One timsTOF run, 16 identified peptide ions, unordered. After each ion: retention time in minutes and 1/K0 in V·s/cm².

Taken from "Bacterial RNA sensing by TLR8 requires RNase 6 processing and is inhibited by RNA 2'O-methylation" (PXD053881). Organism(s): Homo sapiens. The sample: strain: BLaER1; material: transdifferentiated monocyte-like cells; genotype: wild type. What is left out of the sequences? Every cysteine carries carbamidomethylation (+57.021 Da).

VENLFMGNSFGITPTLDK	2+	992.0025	83.8	1.177
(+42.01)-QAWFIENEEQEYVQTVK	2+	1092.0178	82.2	1.208
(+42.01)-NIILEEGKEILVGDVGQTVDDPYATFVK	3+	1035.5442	89.4	1.037
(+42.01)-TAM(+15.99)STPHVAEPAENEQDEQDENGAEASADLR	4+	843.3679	27.9	0.910
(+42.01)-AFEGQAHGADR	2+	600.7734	9.2	0.915
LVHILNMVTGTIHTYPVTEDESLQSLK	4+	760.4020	80.7	0.915
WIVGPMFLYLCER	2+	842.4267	90.8	1.064
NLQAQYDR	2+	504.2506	11.5	0.831
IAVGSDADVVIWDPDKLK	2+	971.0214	72.9	1.205
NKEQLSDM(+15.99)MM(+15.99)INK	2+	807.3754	20.6	1.015
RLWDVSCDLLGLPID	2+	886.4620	90.5	1.098
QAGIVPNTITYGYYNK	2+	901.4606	62.0	1.112
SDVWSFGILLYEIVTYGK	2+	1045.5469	95.4	1.200
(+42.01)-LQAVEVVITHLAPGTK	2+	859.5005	86.2	1.158
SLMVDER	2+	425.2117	17.4	0.790
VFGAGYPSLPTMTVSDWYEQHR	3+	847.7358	82.4	0.943